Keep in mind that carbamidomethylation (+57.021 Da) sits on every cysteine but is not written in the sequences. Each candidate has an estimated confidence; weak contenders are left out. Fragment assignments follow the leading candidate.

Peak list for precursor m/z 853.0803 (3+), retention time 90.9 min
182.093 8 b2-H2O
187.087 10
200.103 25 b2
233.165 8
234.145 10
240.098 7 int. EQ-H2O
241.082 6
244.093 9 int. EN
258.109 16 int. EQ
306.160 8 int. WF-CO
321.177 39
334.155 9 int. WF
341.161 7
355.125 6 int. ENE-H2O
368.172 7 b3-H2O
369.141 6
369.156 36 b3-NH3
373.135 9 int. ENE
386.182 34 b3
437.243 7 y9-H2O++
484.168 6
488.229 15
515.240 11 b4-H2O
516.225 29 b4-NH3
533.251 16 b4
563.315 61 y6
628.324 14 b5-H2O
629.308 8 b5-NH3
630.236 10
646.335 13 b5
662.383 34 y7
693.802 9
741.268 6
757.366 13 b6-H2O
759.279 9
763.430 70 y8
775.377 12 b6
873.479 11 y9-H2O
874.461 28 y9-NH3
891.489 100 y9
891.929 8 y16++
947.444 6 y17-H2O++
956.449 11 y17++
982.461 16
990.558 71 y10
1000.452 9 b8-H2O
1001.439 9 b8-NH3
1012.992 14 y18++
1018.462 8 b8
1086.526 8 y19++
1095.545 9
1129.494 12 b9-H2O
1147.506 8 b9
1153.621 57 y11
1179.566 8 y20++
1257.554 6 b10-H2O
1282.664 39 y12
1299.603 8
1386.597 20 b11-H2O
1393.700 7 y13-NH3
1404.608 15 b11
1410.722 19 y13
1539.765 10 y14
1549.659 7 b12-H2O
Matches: {"QAWFIENEEQEYVQTVKSSKGG": "99%"}
Formula: C113H169N29O39
Calculated monoisotopic mass: 2556.2132 Da
Precursor mass error: +2.3 ppm
Intensity explained: 85%
Bonds covered: 14 of 21
Taxon: Homo sapiens

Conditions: Origin (species): Homo sapiens. SILAC-labelled A549 cells stimulated with TNF-alpha; tryptic digests enriched for phosphopeptides (TiO2) or diGly peptides (anti-K-GG, SCX fractions); FLAG-TNF receptor complex pull-downs separated by SDS-PAGE with in-gel digestion; LC-MS/MS on Q Exactive. Conditions of this sample: strain: A549; material: cells; treatment: TNF-alpha; extract: diGly ubiquitin remnant enrichment, SCX fractionation; method: SILAC labelling; fraction: 2. Tandem mass spectra were obtained by HCD.